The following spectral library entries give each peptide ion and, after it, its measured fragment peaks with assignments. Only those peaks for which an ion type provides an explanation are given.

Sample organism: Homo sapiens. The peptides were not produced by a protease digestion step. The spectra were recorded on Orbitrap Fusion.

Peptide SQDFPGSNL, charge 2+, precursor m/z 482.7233
-----
84.043 / 10 <imm(Q-NH3)>
86.096 / 100 <imm(L/I)>
87.055 / 9 <imm(N)>
120.081 / 10 <imm(F)>
132.102 / 28 <y1>
155.081 / 7 <PG internal>
216.098 / 25 <b2>
229.118 / 8 <y2-NH3>
242.114 / 7 <PGS internal>
246.145 / 8 <y2>
314.099 / 9 <b3-NH3>
331.125 / 49 <b3>
450.199 / 20 <a4>
470.224 / 8 <y5-NH3>
478.194 / 41 <b4>
487.251 / 77 <y5>
833.344 / 15 <b8>
-----
Conf.: 99%